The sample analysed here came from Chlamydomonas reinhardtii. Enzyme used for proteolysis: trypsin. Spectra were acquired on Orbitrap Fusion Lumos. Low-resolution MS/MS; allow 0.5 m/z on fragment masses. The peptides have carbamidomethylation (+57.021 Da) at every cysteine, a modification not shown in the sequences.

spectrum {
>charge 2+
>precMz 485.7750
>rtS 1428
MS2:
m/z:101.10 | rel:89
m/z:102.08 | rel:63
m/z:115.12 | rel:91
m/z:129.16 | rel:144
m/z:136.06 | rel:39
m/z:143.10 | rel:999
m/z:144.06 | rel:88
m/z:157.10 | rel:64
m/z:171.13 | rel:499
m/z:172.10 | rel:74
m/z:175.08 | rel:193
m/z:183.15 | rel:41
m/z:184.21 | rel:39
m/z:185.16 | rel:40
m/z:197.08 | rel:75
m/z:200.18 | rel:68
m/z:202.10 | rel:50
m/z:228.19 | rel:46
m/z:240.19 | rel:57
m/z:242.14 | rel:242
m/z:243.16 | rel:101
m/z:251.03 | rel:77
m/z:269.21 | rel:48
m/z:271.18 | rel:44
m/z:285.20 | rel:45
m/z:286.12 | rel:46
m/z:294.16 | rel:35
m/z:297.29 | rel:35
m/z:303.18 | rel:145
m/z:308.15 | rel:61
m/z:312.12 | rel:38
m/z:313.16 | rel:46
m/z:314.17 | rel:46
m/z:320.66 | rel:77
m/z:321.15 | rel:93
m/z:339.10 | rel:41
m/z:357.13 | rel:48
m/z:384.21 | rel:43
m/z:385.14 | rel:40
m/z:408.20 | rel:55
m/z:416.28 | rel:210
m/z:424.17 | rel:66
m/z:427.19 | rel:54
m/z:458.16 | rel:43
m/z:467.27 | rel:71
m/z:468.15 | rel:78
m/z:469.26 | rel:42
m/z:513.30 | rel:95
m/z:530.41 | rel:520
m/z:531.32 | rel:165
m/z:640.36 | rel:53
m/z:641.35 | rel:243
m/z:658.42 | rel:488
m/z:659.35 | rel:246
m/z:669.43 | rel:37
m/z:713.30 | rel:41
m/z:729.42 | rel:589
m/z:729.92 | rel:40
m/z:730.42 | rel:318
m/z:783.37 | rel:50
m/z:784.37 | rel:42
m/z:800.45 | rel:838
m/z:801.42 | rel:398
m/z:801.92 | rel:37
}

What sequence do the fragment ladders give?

The precursor's neutral mass is 969.535 Da, given m/z 485.7750 and charge 2+.

y series | from C-terminus | start H2O + H+ (19.018):
y1 175.08: +156.06 = R
y2 303.18: +128.10 = K/Q
y3 416.28: +113.10 = L/I
y4 530.41: +114.13 = N
y5 658.42: +128.01 = K/Q
y6 729.42: +71.00 = A
y7 800.45: +71.03 = A
End of the y ladder to MH+: 170.09 = possibly A + V, or G + L/I (order not shown)

The b series is read from the N-terminus and starts from a proton (1.007):
b2 171.13: +170.12 = possibly A + V, or G + L/I (order not shown)
b3 242.14: +71.01 = A
b4 313.16: +71.02 = A

Reading, N- to C-terminus: [170.12]AA(K/Q)NL(K/Q)R (unresolved stretches are given as masses). L is written for L/I.

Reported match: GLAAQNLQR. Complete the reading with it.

170.12 Da is GL, whose residues add up to 170.106.
Total: 969.536 Da calculated, 969.535 Da from the precursor.

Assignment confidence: 0.99
Fragment matches: 143.10 [a2], 157.10 [y1-H2O], 171.13 [b2], 175.08 [y1], 242.14 [b3], 286.12 [y2-NH3], 303.18 [y2], 313.16 [b4], 416.28 [y3], 424.17 [b5-NH3], 513.30 [y4-NH3], 530.41 [y4], 531.32 [y4 iso1], 641.35 [y5-NH3], 658.42 [y5], 659.35 [y5 iso1], 729.42 [y6], 800.45 [y7], 801.42 [y7 iso1]